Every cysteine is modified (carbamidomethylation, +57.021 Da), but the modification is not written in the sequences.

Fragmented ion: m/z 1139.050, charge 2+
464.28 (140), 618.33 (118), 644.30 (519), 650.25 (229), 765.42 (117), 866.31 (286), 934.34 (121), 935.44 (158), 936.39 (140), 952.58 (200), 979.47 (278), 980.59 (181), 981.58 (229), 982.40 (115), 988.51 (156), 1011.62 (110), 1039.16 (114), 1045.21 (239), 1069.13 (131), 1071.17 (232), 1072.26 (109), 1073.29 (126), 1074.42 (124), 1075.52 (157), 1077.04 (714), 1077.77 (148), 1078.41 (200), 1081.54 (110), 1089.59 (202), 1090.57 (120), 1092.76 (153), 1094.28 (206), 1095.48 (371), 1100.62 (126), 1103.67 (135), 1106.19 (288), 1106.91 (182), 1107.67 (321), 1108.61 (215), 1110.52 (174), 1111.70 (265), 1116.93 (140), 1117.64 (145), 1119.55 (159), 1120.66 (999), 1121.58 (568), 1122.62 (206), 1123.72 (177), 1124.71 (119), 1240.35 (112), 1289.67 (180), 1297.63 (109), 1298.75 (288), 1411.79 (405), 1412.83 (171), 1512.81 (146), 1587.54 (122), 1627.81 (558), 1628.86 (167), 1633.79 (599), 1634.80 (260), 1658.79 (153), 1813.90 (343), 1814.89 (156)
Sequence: RATISDGSTVFYITDADTSEK
Confidence: 90%
Intensity explained: 37%; Protein match: Uncharacterized protein (CHLRE_01g061077v5, A8JCS8); Location: 109-129; Organism: Chlamydomonas reinhardtii; Measured neutral mass: 2276.085 Da; Stretches of unproven order: R1-D6, G7-V10, F11-Y12, A16-D17, T18-K21
Matched peaks: {"y4": 464.28, "b6": 644.30, "y6": 650.25, "y7": 765.42, "y8": 866.31, "y9": 979.47, "y9 iso1": 980.59, "b10": 988.51, "b11-H2O": 1117.64, "y11": 1289.67, "b12": 1298.75, "b13": 1411.79, "b13 iso1": 1412.83, "b14": 1512.81, "b15": 1627.81, "b15 iso1": 1628.86, "y15": 1633.79, "y15 iso1": 1634.80, "b17": 1813.90, "b17 iso1": 1814.89}

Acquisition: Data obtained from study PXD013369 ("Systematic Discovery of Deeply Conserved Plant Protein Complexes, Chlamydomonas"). The sample originates from Chlamydomonas reinhardtii. Sample details: run type: fraction series; material: whole cells; fraction: 50. Digestion: trypsin. Fragmentation technique: CID. MS2 resolution: low (0.5 m/z tolerance).